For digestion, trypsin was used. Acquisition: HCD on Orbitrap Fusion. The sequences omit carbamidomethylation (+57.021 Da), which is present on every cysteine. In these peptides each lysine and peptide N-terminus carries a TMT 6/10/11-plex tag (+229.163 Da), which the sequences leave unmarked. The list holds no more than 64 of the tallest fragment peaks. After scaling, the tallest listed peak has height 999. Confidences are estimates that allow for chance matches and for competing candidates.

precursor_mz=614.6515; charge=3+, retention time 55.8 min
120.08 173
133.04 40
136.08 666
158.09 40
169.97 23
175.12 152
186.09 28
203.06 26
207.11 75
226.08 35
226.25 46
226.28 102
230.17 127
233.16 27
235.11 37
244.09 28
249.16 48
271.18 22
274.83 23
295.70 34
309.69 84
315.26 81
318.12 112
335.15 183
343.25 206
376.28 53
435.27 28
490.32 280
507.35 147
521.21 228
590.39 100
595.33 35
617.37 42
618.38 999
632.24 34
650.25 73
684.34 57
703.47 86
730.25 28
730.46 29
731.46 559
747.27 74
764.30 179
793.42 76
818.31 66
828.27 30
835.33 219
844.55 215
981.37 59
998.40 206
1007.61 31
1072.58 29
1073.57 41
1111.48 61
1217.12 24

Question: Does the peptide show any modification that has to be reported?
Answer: No, none.

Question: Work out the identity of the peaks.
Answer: 175.12 = y1 +R; 335.15 = y2 +C; 521.21 = y4 +GE; 650.25 = y5 +E; 764.30 = y6 +N; 835.33 = y7 +A; 998.40 = y8 +Y; 1111.48 = y9 +L; 343.25 = b1 +I; 490.32 = b2 +F; 618.38 = b3 +Q; 731.46 = b4 +I; 844.55 = b5 +L; 1007.61 = b6 +Y; 158.09 = y1-NH3; 318.12 = y2-NH3; 632.24 = y5-H2O; 747.27 = y6-NH3; 818.31 = y7-NH3; 981.37 = y8-NH3; 315.26 = a1; 590.39 = a3; 703.47 = a4; 186.09 = internal AN; 207.11 = internal YA-CO; 226.08 = internal NE-H2O; 235.11 = internal YA; 244.09 = internal NE; 120.08 = immonium F; 133.04 = immonium C(cam); 136.08 = immonium Y; 230.17 = tag ion

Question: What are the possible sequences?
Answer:
  IFQILYANEGECR (firm)

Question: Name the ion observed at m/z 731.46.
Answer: The ion b4 gives the peak at m/z 731.46; it corresponds to the first 4 residues (IFQI), charge 1+.

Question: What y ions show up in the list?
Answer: y1, y2, y4, y5, y6, y7, y8 and y9.